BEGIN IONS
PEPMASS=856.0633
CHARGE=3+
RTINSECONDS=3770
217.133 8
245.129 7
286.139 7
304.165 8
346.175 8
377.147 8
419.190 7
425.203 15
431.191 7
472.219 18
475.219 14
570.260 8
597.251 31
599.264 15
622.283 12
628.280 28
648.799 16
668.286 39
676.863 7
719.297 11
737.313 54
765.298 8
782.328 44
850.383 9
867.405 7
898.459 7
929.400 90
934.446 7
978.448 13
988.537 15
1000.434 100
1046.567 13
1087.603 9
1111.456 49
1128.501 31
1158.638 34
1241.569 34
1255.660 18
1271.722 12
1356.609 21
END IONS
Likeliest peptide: LW(+3.99)DAVPFTEFDLQAFNAGDYDK (confidence 85%); another sequence or form (confidence 15%)
Formula: C119H164N26O38
Calculated mass: 2565.1700 Da
Precursor mass error: -0.7 ppm
Explained intensity: 73%
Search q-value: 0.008
Order not fixed by the main ion series: L1-W2, A4-F10, G18-D19, Y20-K22
Annotated peaks: 217.13 [int(PF-CO)], 245.13 [int(PF)], 286.14 [int(DAV)], 304.17 [b(2)], 346.18 [int(PFT)], 377.15 [int(W(+3.99)DA)], 419.19 [b(3)], 425.20 [y(3)], 472.22 [b(4)-H2O], 475.22 [int(PFTE)], 597.25 [y(5)], 622.28 [int(PFTEF)], 668.29 [y(6)], 737.31 [int(PFTEFD)], 765.30 [y(7)-NH3], 782.33 [y(7)], 850.38 [p-NH3^3], 929.40 [y(8)], 1000.43 [y(9)], 1111.46 [y(10)-NH3], 1128.50 [y(10)], 1241.57 [y(11)], 1356.61 [y(12)]

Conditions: Source organism: Polytomella sp. SAG 198.80. Sample details: strain: SAG 198.80; material: cells; medium: HAP medium with acetate (1 gC/L); time: exponential growth phase. Enzyme used for proteolysis: trypsin. The experiment used Q Exactive HF as its mass spectrometer.